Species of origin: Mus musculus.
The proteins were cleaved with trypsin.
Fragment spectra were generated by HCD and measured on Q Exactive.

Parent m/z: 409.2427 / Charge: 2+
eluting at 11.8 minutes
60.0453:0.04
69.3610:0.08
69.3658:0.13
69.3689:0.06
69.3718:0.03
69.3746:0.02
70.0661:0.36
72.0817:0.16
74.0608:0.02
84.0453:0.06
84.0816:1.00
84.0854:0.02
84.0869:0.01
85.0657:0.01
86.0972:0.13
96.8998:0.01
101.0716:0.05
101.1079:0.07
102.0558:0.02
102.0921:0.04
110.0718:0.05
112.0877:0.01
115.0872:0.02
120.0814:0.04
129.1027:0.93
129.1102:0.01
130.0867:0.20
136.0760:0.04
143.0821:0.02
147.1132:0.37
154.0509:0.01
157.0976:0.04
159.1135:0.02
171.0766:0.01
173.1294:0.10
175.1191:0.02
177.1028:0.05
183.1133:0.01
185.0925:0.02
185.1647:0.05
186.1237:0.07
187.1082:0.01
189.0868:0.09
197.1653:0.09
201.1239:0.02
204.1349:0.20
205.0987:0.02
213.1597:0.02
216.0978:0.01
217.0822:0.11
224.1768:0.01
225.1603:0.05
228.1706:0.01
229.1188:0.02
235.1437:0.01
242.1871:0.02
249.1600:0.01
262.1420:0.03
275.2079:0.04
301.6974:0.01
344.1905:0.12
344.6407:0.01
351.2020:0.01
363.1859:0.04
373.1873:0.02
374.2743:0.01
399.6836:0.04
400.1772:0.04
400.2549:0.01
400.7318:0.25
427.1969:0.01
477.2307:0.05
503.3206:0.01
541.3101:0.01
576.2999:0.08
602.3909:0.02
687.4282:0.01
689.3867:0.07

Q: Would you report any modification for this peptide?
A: Negative.

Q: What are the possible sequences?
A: {"KLVNTDK": 0.98}

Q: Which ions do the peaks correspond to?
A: 84.0816 [imm K-NH3]; 129.1027 [y1-H2O+]; 147.1132 [y1+]; 400.7318 [prec-NH3++]; 130.0867 [y1-NH3+]; 72.0817 [imm V]; 86.0972 [imm L/I]; 576.2999 [y5+]; 689.3867 [y6+]; 101.1079 [a1+]; 225.1603 [b2-NH3+]; 477.2307 [y4+]; 363.1859 [y3+]; 262.1420 [y2+]; 74.0608 [imm T]; 242.1871 [b2+]; 224.1768 [b2-H2O+]

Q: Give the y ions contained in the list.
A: y1, y2, y3, y4, y5 and y6.

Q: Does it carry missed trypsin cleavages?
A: Total missed: 1 (after K1).

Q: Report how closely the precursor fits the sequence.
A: The error is +0.4 ppm relative to the theoretical m/z of 409.2425.

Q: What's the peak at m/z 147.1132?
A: The peak at m/z 147.1132 is assigned to y1+, which represents the last residue (K), charge 1+.